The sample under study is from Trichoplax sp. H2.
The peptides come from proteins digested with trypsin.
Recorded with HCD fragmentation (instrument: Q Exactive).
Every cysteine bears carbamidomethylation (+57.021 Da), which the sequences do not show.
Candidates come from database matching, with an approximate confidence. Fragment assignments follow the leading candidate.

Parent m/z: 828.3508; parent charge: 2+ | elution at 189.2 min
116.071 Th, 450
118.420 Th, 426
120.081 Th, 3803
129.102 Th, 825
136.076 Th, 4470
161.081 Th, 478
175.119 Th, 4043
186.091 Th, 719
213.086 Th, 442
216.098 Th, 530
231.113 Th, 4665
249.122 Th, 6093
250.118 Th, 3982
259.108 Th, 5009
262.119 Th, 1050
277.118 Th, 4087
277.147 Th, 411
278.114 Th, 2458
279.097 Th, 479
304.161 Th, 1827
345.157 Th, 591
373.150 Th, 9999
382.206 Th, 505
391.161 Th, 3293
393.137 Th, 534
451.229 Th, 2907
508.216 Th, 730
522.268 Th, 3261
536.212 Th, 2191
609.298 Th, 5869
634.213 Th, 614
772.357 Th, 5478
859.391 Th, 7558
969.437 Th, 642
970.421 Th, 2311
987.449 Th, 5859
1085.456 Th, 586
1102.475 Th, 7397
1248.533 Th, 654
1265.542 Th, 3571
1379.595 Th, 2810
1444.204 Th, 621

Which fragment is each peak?
120.08: imm. F; 136.08: imm. Y; 175.12: y1; 216.10: internal QS; 249.12: a2; 250.12: internal NY-CO; 259.11: b2-H2O; 262.12: internal FN; 277.12: b2; 278.11: internal NY; 279.10: internal YD; 304.16: y2; 373.15: b3-H2O; 391.16: b3; 393.14: internal NYD; 451.23: y3; 522.27: y4; 536.21: b4-H2O; 609.30: y5; 772.36: y6; 859.39: y7; 969.44: y8-H2O; 970.42: y8-NH3; 987.45: y8; 1085.46: y9-NH3; 1102.48: y9; 1265.54: y10; 1379.60: y11

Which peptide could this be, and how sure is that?
1. EFNYDQSYSAFER [0.99]

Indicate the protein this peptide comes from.
Methyltransferase domain-containing protein (TRIADDRAFT_56139, B3RXA4, Trichoplax adhaerens), residues 9 to 21.

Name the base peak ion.
mz=373.150; ion=b3-H2O; description=the first 3 residues (EFN), charge 1+ after loss of water

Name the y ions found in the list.
y1, y2, y3, y4, y5, y6, y7, y8, y9, y10 and y11.

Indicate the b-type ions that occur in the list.
b2 and b3.